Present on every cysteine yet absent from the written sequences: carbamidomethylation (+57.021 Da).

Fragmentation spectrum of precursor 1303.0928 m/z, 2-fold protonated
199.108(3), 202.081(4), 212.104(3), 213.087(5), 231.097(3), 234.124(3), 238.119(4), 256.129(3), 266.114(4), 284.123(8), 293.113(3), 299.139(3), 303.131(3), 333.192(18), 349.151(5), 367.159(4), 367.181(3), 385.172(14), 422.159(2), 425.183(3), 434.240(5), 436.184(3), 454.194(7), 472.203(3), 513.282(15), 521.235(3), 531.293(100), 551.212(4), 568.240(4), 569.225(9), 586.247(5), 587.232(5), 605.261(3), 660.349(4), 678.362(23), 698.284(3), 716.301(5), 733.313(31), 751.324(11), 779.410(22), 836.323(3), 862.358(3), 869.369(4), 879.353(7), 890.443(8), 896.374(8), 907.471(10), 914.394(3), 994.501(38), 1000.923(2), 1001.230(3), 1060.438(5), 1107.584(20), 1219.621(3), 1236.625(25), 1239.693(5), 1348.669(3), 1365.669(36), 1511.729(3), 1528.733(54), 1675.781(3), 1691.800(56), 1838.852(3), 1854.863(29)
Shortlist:
#1 ETATSNFYYYEELSQTFPTWK | firm
Mods: none; Theoretical neutral mass: 2604.1697 Da; Mass error: +0.5 ppm; Intensity explained: 83%; Bond coverage: 14 of 20; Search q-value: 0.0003; From protein: Coatomer subunit epsilon (SEC28, P40509); Protein's organism: Saccharomyces cerevisiae; Measured neutral mass: 2604.171 Da
Peak identities:
- 199.108: int PT
- 202.081: int SN
- 213.087: b_2-18
- 231.097: b_2
- 284.123: b_3-18
- 293.113: int YE
- 303.131: int TSN
- 333.192: y_2
- 349.151: int SNF
- 385.172: b_4-18
- 422.159: int YEE
- 425.183: int NFY
- 434.240: y_3
- 472.203: b_5-18
- 513.282: y_4-18
- 531.293: y_4
- 586.247: b_6-18
- 587.232: b_6-17
- 660.349: y_5-18
- 678.362: y_5
- 733.313: b_7-18
- 751.324: b_7
- 779.410: y_6
- 890.443: y_7-17
- 896.374: b_8-18
- 907.471: y_7
- 914.394: b_8
- 994.501: y_8
- 1107.584: y_9
- 1236.625: y_10
- 1365.669: y_11
- 1528.733: y_12
- 1691.800: y_13
- 1854.863: y_14

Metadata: The specimen is from Saccharomyces cerevisiae. Sample details: material: affinity pull-down eluate. The proteins were cleaved with trypsin. Note that the instrument was Orbitrap Fusion Lumos. Fragment m/z values are singly charged equivalents where a charge could be assigned, and as recorded otherwise.